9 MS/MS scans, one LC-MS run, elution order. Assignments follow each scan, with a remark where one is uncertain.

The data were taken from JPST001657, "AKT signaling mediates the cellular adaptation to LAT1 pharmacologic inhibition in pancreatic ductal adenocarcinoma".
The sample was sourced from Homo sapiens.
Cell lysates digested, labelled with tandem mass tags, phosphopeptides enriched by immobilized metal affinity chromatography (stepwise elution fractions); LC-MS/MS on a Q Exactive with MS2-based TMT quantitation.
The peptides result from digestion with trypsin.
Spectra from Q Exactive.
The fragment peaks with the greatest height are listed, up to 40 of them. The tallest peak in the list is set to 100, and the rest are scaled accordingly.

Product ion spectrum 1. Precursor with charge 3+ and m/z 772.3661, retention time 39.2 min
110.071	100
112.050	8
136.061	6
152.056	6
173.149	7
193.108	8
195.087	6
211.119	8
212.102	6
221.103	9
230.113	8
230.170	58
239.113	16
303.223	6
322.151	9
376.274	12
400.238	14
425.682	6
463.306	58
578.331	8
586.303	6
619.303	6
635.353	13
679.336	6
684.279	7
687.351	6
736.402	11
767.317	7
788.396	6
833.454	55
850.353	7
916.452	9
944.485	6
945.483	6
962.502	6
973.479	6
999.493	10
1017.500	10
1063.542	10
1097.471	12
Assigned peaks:
| m/z | ion |
|---|---|
| 376.274 | y1 +K[+229.1629] |
| 463.306 | y2 +S |
| 578.331 | y3 +D |
| 635.353 | y4 +G |
| 736.402 | y5 +T |
| 833.454 | y6 +P |
| 962.502 | y7 +E |
| 1063.542 | y8 +T |
| 684.279 | b4 |
| 944.485 | y7-18 |
| 400.238 | b2-98 |
| 586.303 | b4-98 |
| 687.351 | b5-98 |
| 767.317 | b5-18 |
| 788.396 | b6-98 |
| 916.452 | b7-98 |
| 1017.500 | b8-98 |
| 1097.471 | b8-18 |
| 303.223 | a1 |
| 211.119 | internal TH-28 |
| 212.102 | internal TQ-18 |
| 221.103 | internal TH-18 |
| 230.113 | internal TQ |
| 239.113 | internal TH |
| 110.071 | imm(H) |
| 230.170 | intact tag |
| 945.483 | y7-18 iso1 |
Proposed sequence: [+229.1629]-TS[+79.9663]GETTQTHTEPTGDSK[+229.1629] (0.65) / [+229.1629]-T[+79.9663]SGETTQTHTEPTGDSK[+229.1629] (0.35)
The doubt is over which residue is modified.

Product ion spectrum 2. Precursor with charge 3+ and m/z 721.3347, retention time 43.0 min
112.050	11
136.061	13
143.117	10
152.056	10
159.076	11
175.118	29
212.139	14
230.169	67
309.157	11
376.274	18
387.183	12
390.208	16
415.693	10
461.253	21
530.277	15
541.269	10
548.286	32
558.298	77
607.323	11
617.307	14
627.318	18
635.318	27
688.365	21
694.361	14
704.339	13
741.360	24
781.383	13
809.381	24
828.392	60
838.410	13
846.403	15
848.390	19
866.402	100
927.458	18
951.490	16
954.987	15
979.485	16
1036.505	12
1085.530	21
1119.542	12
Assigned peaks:
| m/z | ion |
|---|---|
| 175.118 | y1 +R |
| 390.208 | y3 +SQ |
| 558.298 | y5 +PA |
| 461.253 | b3 +[+229.1629]-SSG |
| 548.286 | b4 +S |
| 635.318 | b5 +S |
| 809.381 | b7 +SS |
| 866.402 | b8 +G |
| 979.485 | b9 +L |
| 1036.505 | b10 +G |
| 541.269 | y5-17 |
| 627.318 | y6-98 |
| 741.360 | y7-98 |
| 828.392 | y8-98 |
| 927.458 | y9-98 |
| 1085.530 | y11-98 |
| 530.277 | b4-18 |
| 617.307 | b5-18 |
| 704.339 | b6-18 |
| 848.390 | b8-18 |
| 1119.542 | b11-18 |
| 607.323 | a5 |
| 781.383 | a7 |
| 838.410 | a8 |
| 951.490 | a9 |
| 159.076 | internal GT |
| 230.169 | intact tag |
Proposed sequence: [+229.1629]-SSGSSSSGLGTVSNS[+79.9663]PASQR (0.99)
Calculated mass: 2160.9851 Da
Error: -1.3 ppm
Bonds covered: 10 of 19

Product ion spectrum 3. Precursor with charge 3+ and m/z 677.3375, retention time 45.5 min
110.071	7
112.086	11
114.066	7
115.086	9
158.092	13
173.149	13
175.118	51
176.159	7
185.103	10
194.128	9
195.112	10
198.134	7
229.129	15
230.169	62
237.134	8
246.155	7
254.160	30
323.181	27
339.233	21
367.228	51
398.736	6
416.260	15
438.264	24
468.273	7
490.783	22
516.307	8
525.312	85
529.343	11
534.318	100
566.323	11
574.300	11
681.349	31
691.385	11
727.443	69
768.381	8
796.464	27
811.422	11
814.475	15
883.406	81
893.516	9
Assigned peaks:
| m/z | ion |
|---|---|
| 175.118 | y1 +R |
| 246.155 | y2 +A |
| 416.260 | y4 +GI |
| 529.343 | y5 +L |
| 727.443 | y7 +PT |
| 574.300 | y10^2 +PRS[+79.9663] |
| 367.228 | b1 +[+229.1629]-H |
| 438.264 | b2 +A |
| 566.323 | b3 +Q |
| 681.349 | b4 +D |
| 768.381 | b5 +S |
| 883.406 | b6 +D |
| 158.092 | y1-17 |
| 229.129 | y2-17 |
| 796.464 | y8-98 |
| 398.736 | y8-98^2 |
| 525.312 | y10-98^2 |
| 339.233 | a1 |
| 254.160 | internal PR |
| 110.071 | imm(H) |
| 112.086 | imm(R-17) |
| 230.169 | intact tag |
Proposed sequence: [+229.1629]-HAQDSDPRS[+79.9663]PTLGIAR (0.98)
Calculated mass: 2028.9945 Da
Error: -1.9 ppm
Bonds covered: 11 of 15

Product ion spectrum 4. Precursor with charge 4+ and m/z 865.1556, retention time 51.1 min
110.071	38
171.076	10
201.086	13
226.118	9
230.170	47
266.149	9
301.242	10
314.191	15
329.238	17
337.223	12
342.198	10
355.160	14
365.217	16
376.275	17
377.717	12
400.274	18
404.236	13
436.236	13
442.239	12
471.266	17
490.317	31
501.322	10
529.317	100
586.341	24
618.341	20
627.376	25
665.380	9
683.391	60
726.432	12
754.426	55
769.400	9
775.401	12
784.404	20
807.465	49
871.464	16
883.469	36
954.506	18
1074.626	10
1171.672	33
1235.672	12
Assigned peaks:
| m/z | ion |
|---|---|
| 376.275 | y1 +K[+229.1629] |
| 490.317 | y2 +N |
| 627.376 | y3 +H |
| 314.191 | y3^2 |
| 871.464 | y5 +PM[+15.9949] |
| 436.236 | y5^2 |
| 1235.672 | y9 |
| 618.341 | y9^2 |
| 329.238 | b1 +[+229.1629]-V |
| 400.274 | b2 +A |
| 529.317 | b3 +E |
| 683.391 | b5 +PG |
| 754.426 | b6 +A |
| 883.469 | b7 +E |
| 954.506 | b8 +A |
| 807.465 | y5-64 |
| 404.236 | y5-64^2 |
| 1074.626 | y8-64 |
| 1171.672 | y9-64 |
| 586.341 | y9-64^2 |
| 665.380 | b5-18 |
| 301.242 | a1 |
| 501.322 | a3 |
| 726.432 | a6 |
| 201.086 | internal AE |
| 226.118 | internal PGA |
| 266.149 | internal PPA |
| 355.160 | internal AEPG |
| 365.217 | internal PPAV |
| 110.071 | imm(H) |
| 230.170 | intact tag |
Proposed sequence: [+229.1629]-VAEPGAEATS[+79.9663]STGEESGSEHPPAVPM[+15.9949]HNK[+229.1629] (0.20) / [+229.1629]-VAEPGAEATSSTGEES[+79.9663]GSEHPPAVPM[+15.9949]HNK[+229.1629] (0.20) / [+229.1629]-VAEPGAEATSS[+79.9663]TGEESGSEHPPAVPM[+15.9949]HNK[+229.1629] (0.15) / [+229.1629]-VAEPGAEATSSTGEESGS[+79.9663]EHPPAVPM[+15.9949]HNK[+229.1629] (0.15)
The doubt is over which residue is modified.

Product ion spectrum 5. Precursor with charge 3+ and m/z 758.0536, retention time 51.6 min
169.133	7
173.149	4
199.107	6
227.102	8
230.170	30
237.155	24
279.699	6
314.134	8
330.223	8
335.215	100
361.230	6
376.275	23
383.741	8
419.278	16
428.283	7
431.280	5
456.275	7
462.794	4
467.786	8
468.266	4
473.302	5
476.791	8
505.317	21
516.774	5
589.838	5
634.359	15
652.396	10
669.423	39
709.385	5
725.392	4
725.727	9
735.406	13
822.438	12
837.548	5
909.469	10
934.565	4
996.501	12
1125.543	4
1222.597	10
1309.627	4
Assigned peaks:
| m/z | ion |
|---|---|
| 376.275 | y1 +K[+229.1629] |
| 505.317 | y2 +E |
| 634.359 | y3 +E |
| 735.406 | y4 +T |
| 822.438 | y5 +S |
| 909.469 | y6 +S |
| 996.501 | y7 +S |
| 1125.543 | y8 +E |
| 1222.597 | y9 +P |
| 1309.627 | y10 +S |
| 473.302 | b2 +[+229.1629]-SR |
| 237.155 | b2^2 |
| 456.275 | b2-17 |
| 669.423 | b4-98 |
| 335.215 | b4-98^2 |
| 383.741 | b5-98^2 |
| 476.791 | b7-98^2 |
| 516.774 | b7-18^2 |
| 589.838 | b9-98^2 |
| 725.392 | precursor-98^3 |
| 199.107 | internal PE-28 |
| 227.102 | internal PE |
| 314.134 | internal SPE |
| 230.170 | intact tag |
| 725.727 | precursor-98^3 iso1 |
Proposed sequence: [+229.1629]-SRLT[+79.9663]PVSPESSSTEEK[+229.1629] (0.99)
Calculated mass: 2271.1401 Da
Error: -0.5 ppm
Bonds covered: 11 of 15
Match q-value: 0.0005

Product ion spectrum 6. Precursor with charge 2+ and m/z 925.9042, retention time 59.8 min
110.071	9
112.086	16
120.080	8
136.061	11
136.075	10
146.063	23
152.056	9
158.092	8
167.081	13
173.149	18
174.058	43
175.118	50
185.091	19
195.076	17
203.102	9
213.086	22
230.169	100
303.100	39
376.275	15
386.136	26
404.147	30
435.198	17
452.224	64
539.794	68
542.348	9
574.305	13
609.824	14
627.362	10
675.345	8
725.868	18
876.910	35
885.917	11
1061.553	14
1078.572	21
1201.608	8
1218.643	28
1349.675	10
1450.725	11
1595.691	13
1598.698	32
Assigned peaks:
| m/z | ion |
|---|---|
| 175.118 | y1 +R |
| 452.224 | y3 +NY |
| 1078.572 | y7 |
| 539.794 | y7^2 |
| 174.058 | b1 +[+42.0106]-M |
| 303.100 | b2 +E |
| 404.147 | b3 +T |
| 158.092 | y1-17 |
| 435.198 | y3-17 |
| 1061.553 | y7-17 |
| 574.305 | y8-98^2 |
| 1218.643 | y9-98 |
| 609.824 | y9-98^2 |
| 1349.675 | y10-98 |
| 675.345 | y10-98^2 |
| 1450.725 | y11-98 |
| 725.868 | y11-98^2 |
| 386.136 | b3-18 |
| 146.063 | a1 |
| 876.910 | precursor-98^2 |
| 627.362 | internal PGK[+229.1629]D |
| 112.086 | imm(R-17) |
| 136.075 | imm(Y) |
| 230.169 | intact tag |
Proposed sequence: [+42.0106]-METMAS[+79.9663]PGK[+229.1629]DNYR (0.99)
Calculated mass: 1849.7943 Da
Error: -0.2 ppm
Bonds covered: 6 of 12

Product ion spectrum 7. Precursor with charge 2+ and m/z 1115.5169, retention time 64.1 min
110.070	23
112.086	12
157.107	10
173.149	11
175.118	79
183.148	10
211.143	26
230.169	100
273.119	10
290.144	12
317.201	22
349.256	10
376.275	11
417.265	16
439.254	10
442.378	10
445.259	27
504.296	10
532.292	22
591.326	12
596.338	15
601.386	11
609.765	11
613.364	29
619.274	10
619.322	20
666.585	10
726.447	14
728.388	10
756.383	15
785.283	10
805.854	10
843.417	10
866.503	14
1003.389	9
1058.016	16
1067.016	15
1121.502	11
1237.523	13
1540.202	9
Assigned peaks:
| m/z | ion |
|---|---|
| 175.118 | y1 +R |
| 290.144 | y2 +D |
| 613.364 | y5 +PLI |
| 726.447 | y6 +L |
| 317.201 | b1 +[+229.1629]-S |
| 445.259 | b2 +Q |
| 532.292 | b3 +S |
| 619.322 | b4 +S |
| 756.383 | b5 +H |
| 843.417 | b6 +S |
| 1121.502 | b8 +YD |
| 157.107 | y1-18 |
| 273.119 | y2-17 |
| 596.338 | y5-17 |
| 609.765 | b9-18^2 |
| 417.265 | a2 |
| 504.296 | a3 |
| 591.326 | a4 |
| 728.388 | a5 |
| 183.148 | internal LP-28 |
| 211.143 | internal LP |
| 439.254 | internal PLID |
| 110.070 | imm(H) |
| 112.086 | imm(R-17) |
| 230.169 | intact tag |
Proposed sequence: [+229.1629]-SQSSHSYDDS[+79.9663]TLPLIDR (0.65) / [+229.1629]-SQSSHSYDDST[+79.9663]LPLIDR (0.30)
The doubt is over which residue is modified.

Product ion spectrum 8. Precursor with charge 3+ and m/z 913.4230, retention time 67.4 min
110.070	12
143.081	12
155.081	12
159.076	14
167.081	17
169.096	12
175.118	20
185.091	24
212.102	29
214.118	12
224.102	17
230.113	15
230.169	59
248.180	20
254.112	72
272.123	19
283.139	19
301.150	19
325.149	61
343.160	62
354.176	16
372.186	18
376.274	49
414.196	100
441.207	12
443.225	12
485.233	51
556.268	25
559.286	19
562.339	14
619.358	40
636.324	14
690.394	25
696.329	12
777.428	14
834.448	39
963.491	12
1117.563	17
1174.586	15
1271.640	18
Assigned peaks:
| m/z | ion |
|---|---|
| 376.274 | y1 +K[+229.1629] |
| 562.339 | y3 +GE |
| 619.358 | y4 +G |
| 690.394 | y5 +A |
| 777.428 | y6 +S |
| 834.448 | y7 +G |
| 963.491 | y8 +E |
| 1117.563 | y10 +PG |
| 559.286 | y10^2 |
| 1174.586 | y11 +G |
| 1271.640 | y12 +P |
| 636.324 | y12^2 |
| 185.091 | b2 +[+42.0106]-AA |
| 272.123 | b3 +S |
| 343.160 | b4 +A |
| 414.196 | b5 +A |
| 485.233 | b6 +A |
| 556.268 | b7 +A |
| 167.081 | b2-18 |
| 254.112 | b3-18 |
| 325.149 | b4-18 |
| 696.329 | b9-18 |
| 143.081 | internal AA |
| 155.081 | internal PG |
| 159.076 | internal AS |
| 212.102 | internal GPG |
| 214.118 | internal AAA |
| 230.113 | internal ASA |
| 301.150 | internal ASAA |
| 230.169 | intact tag |
Proposed sequence: [+42.0106]-AASAAAASAAAASAASGS[+79.9663]PGPGEGSAGGEK[+229.1629] (0.40) / [+42.0106]-AASAAAASAAAAS[+79.9663]AASGSPGPGEGSAGGEK[+229.1629] (0.25) / [+42.0106]-AASAAAAS[+79.9663]AAAASAASGSPGPGEGSAGGEK[+229.1629] (0.20) / [+42.0106]-AASAAAASAAAASAAS[+79.9663]GSPGPGEGSAGGEK[+229.1629] (0.15)
The doubt is over which residue is modified.

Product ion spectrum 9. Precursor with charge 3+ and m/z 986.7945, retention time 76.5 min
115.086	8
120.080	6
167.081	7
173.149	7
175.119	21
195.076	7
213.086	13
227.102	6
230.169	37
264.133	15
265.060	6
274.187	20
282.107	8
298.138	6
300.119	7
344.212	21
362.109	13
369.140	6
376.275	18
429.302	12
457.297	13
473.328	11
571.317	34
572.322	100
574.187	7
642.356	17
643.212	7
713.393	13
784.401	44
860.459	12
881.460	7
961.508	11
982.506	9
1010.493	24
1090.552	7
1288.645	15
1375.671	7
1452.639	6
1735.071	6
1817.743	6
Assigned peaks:
| m/z | ion |
|---|---|
| 175.119 | y1 +R |
| 274.187 | y2 +V |
| 571.317 | y5 +PAE |
| 642.356 | y6 +A |
| 713.393 | y7 +A |
| 860.459 | y8 +F |
| 961.508 | y9 +T |
| 1090.552 | y10 +E |
| 1288.645 | y12 +PT |
| 1375.671 | y13 +S |
| 344.212 | b1 +[+229.1629]-N |
| 457.297 | b2 +L |
| 572.322 | b3 +D |
| 784.401 | b5 +PD |
| 881.460 | b6 +P |
| 1010.493 | b7 +E |
| 429.302 | a2 |
| 982.506 | a7 |
| 213.086 | internal DP |
| 227.102 | internal PE |
| 265.060 | internal PS[+79.9663] |
| 282.107 | internal PDS-18 |
| 298.138 | internal PAE |
| 300.119 | internal PDS |
| 362.109 | internal PPS[+79.9663] |
| 574.187 | internal PPS[+79.9663]PD |
| 120.080 | imm(F) |
| 230.169 | intact tag |
Proposed sequence: [+229.1629]-NLDPDPEPPS[+79.9663]PDSPTETFAAPAEVR (0.80) / [+229.1629]-NLDPDPEPPSPDS[+79.9663]PTETFAAPAEVR (0.20)
The doubt is over which residue is modified.